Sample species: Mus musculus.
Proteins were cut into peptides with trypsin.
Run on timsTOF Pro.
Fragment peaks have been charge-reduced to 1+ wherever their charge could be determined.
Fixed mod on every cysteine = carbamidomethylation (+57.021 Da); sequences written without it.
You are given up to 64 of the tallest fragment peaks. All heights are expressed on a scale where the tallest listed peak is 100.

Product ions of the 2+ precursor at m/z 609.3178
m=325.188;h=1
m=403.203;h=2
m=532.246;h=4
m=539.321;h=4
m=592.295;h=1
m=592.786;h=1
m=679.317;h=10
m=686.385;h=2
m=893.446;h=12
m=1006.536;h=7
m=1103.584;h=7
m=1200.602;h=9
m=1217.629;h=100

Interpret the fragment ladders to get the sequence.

The neutral mass calculated from the precursor m/z 609.3178 and charge 2+ is 1216.621 Da.

y ladder (C-terminus first), start = water + proton (19.018):
y ion 403.203: +384.185 = an unread stretch
y ion 532.246: +129.043 = E
y ion 679.317: +147.071 = F
y ion 893.446: +214.129 = a gap that may be L/I + T (this step gives no order)
y ion 1006.536: +113.090 = L/I
y ion 1103.584: +97.048 = P
Remaining mass between the last y ion and MH+: 114.04 = N

b ladder as read from the N-terminus, with a proton (1.007) as the base:
b ion 325.188: +324.181 = an unread stretch
b ion 539.321: +214.133 = a gap that may be L/I + T (this step gives no order)
b ion 686.385: +147.064 = F

These steps get as far as NPL[214.133 Da]FE[384.185 Da], leaving the gaps open. L = Leu or Ile.

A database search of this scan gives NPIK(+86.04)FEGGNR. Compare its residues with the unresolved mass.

214.133: K(+86.04), 214.132 by calculation
384.185: GGNR, 384.187 by calculation
The peptide's calculated mass is 1216.620 Da.

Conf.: 90%
Ions assigned: b3 (325.188), y4 (403.203), y5 (532.246), b4 (539.321), y6 (679.317), b5 (686.385), y7 (893.446), y8 (1006.536), y9 (1103.584), p (1217.629)